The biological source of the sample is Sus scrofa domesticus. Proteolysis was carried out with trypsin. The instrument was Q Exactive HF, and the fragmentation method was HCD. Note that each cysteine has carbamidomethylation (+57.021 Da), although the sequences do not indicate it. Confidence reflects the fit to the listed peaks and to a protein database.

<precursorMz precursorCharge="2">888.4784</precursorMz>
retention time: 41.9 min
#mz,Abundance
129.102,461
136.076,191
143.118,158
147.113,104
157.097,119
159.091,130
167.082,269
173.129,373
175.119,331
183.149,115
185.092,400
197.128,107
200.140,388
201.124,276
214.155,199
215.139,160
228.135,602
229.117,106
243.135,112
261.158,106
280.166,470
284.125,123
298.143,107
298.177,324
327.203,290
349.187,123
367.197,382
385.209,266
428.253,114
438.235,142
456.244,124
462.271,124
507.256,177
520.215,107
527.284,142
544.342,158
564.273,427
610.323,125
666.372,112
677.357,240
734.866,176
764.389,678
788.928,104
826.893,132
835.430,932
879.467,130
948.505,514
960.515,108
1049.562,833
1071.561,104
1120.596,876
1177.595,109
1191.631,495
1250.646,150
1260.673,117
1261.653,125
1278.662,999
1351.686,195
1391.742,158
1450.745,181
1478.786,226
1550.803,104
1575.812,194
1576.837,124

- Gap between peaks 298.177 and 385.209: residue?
  gap=87.032; residue=serine (S); residue mass=87.032

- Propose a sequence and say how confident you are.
  SLPSLSAATLASLGGTSSR [0.99]

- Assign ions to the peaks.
  PS-CO internal at 157.10, PS-H2O internal at 167.08, a2 at 173.13, y1 at 175.12, PS internal at 185.09, TL-H2O internal at 197.13, b2 at 201.12, TL internal at 215.14, LGG internal at 228.14, b3-H2O at 280.17, b3 at 298.18, y3 at 349.19, b4-H2O at 367.20, b4 at 385.21, PSLSA internal at 456.24, y5 at 507.26, PSLSAA internal at 527.28, y6 at 564.27, y7 at 677.36, y8 at 764.39, y9 at 835.43, prec-H2O^2 at 879.47, y10 at 948.51, y11 at 1049.56, y12 at 1120.60, y13 at 1191.63, y14-H2O at 1260.67, y14-NH3 at 1261.65, y14 at 1278.66, y15 at 1391.74, y16 at 1478.79, y17 at 1575.81

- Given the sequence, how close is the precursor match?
  Error -0.1 ppm vs. calculated m/z 888.4785.

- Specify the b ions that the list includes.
  b2, b3 and b4.